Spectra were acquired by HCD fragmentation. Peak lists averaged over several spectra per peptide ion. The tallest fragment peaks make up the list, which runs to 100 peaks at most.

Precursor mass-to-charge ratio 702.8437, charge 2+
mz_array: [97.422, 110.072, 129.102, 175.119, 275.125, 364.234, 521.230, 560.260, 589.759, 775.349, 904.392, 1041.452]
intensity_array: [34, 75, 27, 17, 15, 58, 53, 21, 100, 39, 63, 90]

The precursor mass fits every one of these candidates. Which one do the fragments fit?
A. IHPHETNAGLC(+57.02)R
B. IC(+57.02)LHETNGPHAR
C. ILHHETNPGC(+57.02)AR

C. Matched ions (b and y): 1 for A, 1 for B and 8 for C.

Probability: 99%
Ions assigned: 175.119 = y1; 560.260 = y5; 775.349 = y7; 904.392 = y8; 1041.452 = y9; 521.230 = y9^2+; 589.759 = y10^2+; 364.234 = b3; 275.125 = int HH; 110.072 = imm. H